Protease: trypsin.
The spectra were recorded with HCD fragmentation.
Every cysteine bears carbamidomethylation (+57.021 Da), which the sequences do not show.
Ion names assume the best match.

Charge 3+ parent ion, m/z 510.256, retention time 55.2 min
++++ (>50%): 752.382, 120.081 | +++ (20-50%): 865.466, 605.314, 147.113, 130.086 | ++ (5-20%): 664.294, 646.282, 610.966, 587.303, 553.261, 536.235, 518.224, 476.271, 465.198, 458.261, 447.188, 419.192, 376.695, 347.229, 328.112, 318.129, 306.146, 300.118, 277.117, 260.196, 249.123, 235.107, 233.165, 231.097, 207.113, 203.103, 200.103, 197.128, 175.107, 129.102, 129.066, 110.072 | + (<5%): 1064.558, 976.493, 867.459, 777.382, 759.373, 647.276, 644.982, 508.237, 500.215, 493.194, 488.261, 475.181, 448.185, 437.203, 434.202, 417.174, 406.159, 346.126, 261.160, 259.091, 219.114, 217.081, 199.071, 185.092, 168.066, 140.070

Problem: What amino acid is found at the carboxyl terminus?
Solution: Lysine, symbol K.

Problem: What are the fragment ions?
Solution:
147.113 → y(1) +K
260.196 → y(2) +L
347.229 → y(3) +S
476.271 → y(4) +E
605.314 → y(5) +E
752.382 → y(6) +F
376.695 → y(6)^2
865.466 → y(7) +L
1064.558 → y(9) +AQ
231.097 → b(2) +TE
318.129 → b(3) +S
465.198 → b(4) +F
536.235 → b(5) +A
664.294 → b(6) +Q
777.382 → b(7) +L
129.102 → y(1)-18
130.086 → y(1)-17
458.261 → y(4)-18
587.303 → y(5)-18
976.493 → y(8)-17
488.261 → y(8)-18^2
300.118 → b(3)-18
447.188 → b(4)-18
518.224 → b(5)-18
646.282 → b(6)-18
759.373 → b(7)-18
203.103 → a(2)
437.203 → a(4)
508.237 → a(5)
199.071 → internal-ES-18
200.103 → internal-AQ
207.113 → internal-SF-28
217.081 → internal-ES
219.114 → internal-FA
233.165 → internal-LF-28
235.107 → internal-SF
249.123 → internal-FE-28
259.091 → internal-EE
261.160 → internal-LF
277.117 → internal-FE
306.146 → internal-SFA
328.112 → internal-EES-18
346.126 → internal-EES
406.159 → internal-FEE
434.202 → internal-SFAQ
493.194 → internal-FEES
120.081 → immonium F

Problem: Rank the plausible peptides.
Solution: {"TESFAQLFEESLK": "99%"}

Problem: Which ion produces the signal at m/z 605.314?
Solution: The peak at m/z 605.314 is the ion y(5), which here means the last 5 residues (EESLK), charge 1+.